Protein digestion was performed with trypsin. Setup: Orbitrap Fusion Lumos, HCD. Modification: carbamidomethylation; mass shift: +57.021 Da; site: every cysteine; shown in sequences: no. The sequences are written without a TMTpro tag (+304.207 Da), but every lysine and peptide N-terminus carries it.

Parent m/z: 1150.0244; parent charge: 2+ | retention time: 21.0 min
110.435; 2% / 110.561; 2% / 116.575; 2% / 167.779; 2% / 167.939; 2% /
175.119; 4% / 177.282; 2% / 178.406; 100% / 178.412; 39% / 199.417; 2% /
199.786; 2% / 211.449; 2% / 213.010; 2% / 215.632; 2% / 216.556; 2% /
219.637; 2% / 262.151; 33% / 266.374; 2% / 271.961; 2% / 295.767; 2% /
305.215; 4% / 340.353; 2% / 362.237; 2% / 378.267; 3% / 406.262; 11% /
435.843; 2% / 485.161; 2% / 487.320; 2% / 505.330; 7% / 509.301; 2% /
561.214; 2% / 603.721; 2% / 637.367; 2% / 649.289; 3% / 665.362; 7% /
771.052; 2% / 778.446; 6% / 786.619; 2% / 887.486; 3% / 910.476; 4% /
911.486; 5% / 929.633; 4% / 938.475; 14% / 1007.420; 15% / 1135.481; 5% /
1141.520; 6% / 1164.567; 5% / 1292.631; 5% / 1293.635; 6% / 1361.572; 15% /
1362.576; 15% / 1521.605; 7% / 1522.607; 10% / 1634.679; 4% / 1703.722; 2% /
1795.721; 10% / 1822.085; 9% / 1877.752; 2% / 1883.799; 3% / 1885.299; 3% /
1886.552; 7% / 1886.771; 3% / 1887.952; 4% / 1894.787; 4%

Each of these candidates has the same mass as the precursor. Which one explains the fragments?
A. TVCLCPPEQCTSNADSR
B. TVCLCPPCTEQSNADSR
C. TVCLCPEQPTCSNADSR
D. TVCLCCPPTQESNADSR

TVCLCPEQPTCSNADSR, listed as C. Matched b and y ions stand at 11 for A, 13 for B, 15 for C and 13 for D.

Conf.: 0.99
Explained peaks: 175.119 y1 | 262.151 y2 | 649.289 y6 | 1007.420 y9 | 1135.481 y10 | 1361.572 y12 | 1521.605 y13 | 1634.679 y14 | 406.262 b1 | 505.330 b2 | 665.362 b3 | 778.446 b4 | 938.475 b5 | 1164.567 b7 | 1292.631 b8 | 487.320 b2-H2O | 378.267 a1 | 637.367 a3 | 910.476 a5 | 1141.520 p-NH3^2+ | 305.215 cleaved tag | 1293.635 b8 13C | 1362.576 y12 13C | 1522.607 y13 13C